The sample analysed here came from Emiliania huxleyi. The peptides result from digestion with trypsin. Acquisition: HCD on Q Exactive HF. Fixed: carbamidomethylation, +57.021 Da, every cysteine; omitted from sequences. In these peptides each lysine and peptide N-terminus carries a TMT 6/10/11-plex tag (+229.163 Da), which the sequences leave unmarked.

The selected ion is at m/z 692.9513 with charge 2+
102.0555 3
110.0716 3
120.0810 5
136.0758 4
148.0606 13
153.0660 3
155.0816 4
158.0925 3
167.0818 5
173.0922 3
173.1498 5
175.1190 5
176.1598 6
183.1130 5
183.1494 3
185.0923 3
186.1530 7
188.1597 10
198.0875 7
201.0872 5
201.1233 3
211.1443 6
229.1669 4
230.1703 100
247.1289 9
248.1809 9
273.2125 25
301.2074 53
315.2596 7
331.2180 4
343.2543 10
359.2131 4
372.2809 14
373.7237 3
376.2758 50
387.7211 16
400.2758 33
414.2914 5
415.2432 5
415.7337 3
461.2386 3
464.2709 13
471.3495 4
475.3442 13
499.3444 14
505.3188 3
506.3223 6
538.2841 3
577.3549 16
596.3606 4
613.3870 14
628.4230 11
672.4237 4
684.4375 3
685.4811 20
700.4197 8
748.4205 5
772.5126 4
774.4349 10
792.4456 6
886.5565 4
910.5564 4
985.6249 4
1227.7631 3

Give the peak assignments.
internal-SP-H2O at 167.0818 | internal-PL-CO at 183.1494 | internal-SP at 185.0923 | internal-PL at 211.1443 | tag ion at 230.1703 | a1 at 273.2125 | b1 at 301.2074 | a2 at 372.2809 | y1 at 376.2758 | b2 at 400.2758 | a3 at 471.3495 | y2 at 475.3442 | b3 at 499.3444 | b4-NH3 at 596.3606 | b4 at 613.3870 | a5 at 672.4237 | p-NH3^2+ at 684.4375 | y4 at 685.4811 | b5 at 700.4197 | y5 at 772.5126 | y6 at 886.5565 | b7 at 910.5564 | y7 at 985.6249

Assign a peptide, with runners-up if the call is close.
AVVNSPLVK [confident]

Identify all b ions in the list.
b1, b2, b3, b4, b5 and b7.

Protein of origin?
Arginine biosynthesis bifunctional protein ArgJ, mitochondrial (EMIHUDRAFT_231986, R1D7L7), residues 321 to 329.